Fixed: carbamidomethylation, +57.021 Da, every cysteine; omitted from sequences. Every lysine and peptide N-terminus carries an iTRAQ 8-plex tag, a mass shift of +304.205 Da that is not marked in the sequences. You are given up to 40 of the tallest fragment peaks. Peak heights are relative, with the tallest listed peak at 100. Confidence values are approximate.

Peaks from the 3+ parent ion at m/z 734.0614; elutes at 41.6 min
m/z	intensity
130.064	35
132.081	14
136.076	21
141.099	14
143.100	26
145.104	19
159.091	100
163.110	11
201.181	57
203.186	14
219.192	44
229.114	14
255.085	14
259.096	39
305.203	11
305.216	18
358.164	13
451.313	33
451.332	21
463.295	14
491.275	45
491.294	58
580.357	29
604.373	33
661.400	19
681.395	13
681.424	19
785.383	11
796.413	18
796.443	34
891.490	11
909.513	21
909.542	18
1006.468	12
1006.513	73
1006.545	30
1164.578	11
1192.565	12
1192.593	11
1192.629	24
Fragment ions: y1 at 451.313, y2 at 580.357, y5 at 909.513, b1 at 491.294, b2 at 604.373, b3 at 661.400, b5 at 891.490, b6 at 1006.513, b7 at 1192.593, a1 at 463.295, W immonium at 159.091
Putative IDs:
  WIGTEDWVTDIEK (50%)
  WIGTEDWVTDLEK (50%)
Observed mass: 2199.162 Da

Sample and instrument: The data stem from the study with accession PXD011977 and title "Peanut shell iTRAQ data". The specimen is from Arachis hypogaea. Conditions of this sample: run type: fraction series; material: shell; extract: high-pH reversed-phase peptide fraction; itraq channels: mixed treatment conditions. The digestion used trypsin. MS/MS acquired on TripleTOF 5600.